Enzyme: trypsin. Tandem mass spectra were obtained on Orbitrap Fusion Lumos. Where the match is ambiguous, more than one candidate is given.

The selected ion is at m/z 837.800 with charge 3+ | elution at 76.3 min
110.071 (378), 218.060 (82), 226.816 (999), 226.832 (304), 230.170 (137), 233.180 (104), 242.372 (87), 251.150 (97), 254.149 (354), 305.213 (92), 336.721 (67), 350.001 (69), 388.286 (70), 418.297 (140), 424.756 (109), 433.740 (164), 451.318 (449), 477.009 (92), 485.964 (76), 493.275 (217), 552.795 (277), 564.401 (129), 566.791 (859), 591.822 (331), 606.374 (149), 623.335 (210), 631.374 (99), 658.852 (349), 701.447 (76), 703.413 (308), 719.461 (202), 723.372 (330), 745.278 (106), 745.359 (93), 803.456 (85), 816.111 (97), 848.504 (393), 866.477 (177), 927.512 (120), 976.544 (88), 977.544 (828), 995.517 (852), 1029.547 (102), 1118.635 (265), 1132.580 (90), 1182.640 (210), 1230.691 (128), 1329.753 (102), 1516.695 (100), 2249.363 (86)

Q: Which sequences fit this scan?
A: [+304.2071]-LTSIEEPVGVPSATDM[+15.9949]IK[+304.2071]
P(correct): 0.99

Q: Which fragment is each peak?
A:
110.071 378 n/a
218.060 82 n/a
226.816 999 n/a
226.832 304 n/a
230.170 137 n/a
233.180 104 n/a
242.372 87 n/a
251.150 97 n/a
254.149 354 int PVG
305.213 92 whole tag
336.721 67 n/a
350.001 69 n/a
388.286 70 n/a
418.297 140 b1+
424.756 109 n/a
433.740 164 n/a
451.318 449 y1+
477.009 92 n/a
485.964 76 n/a
493.275 217 n/a
552.795 277 n/a
564.401 129 y2+
566.791 859 n/a
591.822 331 y8++
606.374 149 b3+
623.335 210 n/a
631.374 99 n/a
658.852 349 n/a
701.447 76 b4-H2O+
703.413 308 n/a
719.461 202 b4+
723.372 330 n/a
745.278 106 n/a
745.359 93 n/a
803.456 85 n/a
816.111 97 n/a
848.504 393 b5+
866.477 177 n/a
927.512 120 y5+
976.544 88 n/a
977.544 828 b6+
995.517 852 n/a
1029.547 102 n/a
1118.635 265 y8-CH4SO+
1132.580 90 n/a
1182.640 210 y8+
1230.691 128 b9+
1329.753 102 b10+
1516.695 100 n/a
2249.363 86 n/a

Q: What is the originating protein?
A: Probable DNA-binding stress protein (Bd1236, Q6MNL2), residues 99 to 116.

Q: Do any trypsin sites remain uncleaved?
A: There are none.